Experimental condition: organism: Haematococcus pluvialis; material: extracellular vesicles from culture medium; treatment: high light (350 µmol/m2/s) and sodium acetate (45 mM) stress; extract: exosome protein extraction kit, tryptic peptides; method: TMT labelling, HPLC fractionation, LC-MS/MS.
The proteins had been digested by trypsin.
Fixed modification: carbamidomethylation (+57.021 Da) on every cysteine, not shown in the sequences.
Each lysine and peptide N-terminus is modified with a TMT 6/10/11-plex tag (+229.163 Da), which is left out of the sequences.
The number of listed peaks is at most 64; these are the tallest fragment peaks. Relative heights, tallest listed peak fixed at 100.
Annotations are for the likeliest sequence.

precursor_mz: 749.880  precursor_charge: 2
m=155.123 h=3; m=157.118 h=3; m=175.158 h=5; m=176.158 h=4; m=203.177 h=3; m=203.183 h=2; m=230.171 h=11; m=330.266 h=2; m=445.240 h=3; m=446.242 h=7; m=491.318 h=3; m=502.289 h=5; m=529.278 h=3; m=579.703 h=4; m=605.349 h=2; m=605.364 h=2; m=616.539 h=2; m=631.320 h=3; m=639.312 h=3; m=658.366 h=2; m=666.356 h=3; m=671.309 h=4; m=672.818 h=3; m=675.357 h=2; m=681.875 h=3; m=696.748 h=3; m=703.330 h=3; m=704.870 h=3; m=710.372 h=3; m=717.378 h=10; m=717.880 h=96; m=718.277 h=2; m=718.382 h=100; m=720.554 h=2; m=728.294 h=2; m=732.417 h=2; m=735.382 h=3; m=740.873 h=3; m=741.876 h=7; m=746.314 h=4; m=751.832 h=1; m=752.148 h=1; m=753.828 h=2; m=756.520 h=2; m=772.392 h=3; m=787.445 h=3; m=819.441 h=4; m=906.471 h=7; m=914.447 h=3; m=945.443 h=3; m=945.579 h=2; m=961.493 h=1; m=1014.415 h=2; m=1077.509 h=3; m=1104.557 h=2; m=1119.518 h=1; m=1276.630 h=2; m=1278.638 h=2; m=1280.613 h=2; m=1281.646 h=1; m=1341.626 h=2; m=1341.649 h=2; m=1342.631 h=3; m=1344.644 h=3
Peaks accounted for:
  732.417 y5
  819.441 y6 +S
  906.471 y7 +S
  446.242 b2 +TD
  445.240 y7-NH3(2+)
  945.443 b8-CH4SO
  717.880 precursor-CH4SO(2+)
  740.873 precursor-H2O(2+)
  230.171 cleaved tag
  718.382 precursor-CH4SO(2+) isotope
Interpretation: TDM(+15.99)SSQGGNK (strong, 90%)
PTMs: oxidation on M3
Elemental formula: C54[13C]8H105N15[15N]2O23S
Theoretical neutral mass: 1497.7499 Da
Matched intensity: 61%
Cleavages seen: 4 of 9
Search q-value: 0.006
Measured neutral mass: 1497.745 Da